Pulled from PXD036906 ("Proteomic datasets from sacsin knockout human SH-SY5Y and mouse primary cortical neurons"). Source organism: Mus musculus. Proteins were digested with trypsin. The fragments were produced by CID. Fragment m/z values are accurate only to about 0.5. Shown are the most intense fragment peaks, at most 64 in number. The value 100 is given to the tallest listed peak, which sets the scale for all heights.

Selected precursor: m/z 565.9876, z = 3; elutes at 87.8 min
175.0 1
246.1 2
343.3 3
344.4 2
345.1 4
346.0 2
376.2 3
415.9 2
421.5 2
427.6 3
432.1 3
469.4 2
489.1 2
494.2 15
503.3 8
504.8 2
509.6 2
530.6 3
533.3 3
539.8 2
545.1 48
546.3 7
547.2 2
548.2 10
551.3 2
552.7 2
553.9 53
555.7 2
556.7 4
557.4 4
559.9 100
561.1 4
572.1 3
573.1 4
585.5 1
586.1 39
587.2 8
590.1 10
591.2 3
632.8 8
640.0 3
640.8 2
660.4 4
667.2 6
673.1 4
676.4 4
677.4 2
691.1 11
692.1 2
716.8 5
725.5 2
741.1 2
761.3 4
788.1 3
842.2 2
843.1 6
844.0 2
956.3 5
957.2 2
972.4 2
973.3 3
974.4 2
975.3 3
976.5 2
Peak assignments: 345.1 y3 +VAR | 432.1 y4 +S | 533.3 y5 +T | 590.1 y6 +G | 691.1 y7 +T | 427.6 y8^2+ +Y | 503.3 b7^2+ | 553.9 b8^2+ +T | 632.8 b10^2+ +GT | 761.3 b13^2+ +SVA | 494.2 b7-H2O^2+ | 545.1 b8-H2O^2+ | 559.9 prec-H2O^3+ | 591.2 y6 M+1 | 692.1 y7 M+1
Putative peptide: (tmt)-VLLGETYTGTSVAR (99%)
Modified residues: a TMT 6/10/11-plex tag on the N-terminus; Elemental formula: C72[13C]4H127N18[15N]O24; Theoretical neutral mass: 1694.9406 Da; Precursor mass error: +0.2 ppm; Bond coverage: 7 of 13; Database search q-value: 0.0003; Protein match: Serine/threonine-protein kinase LMTK2 (Lmtk2, Q3TYD6); Measured neutral mass: 1694.941 Da; Order not shown by the fragments: V1-T6, V12-A13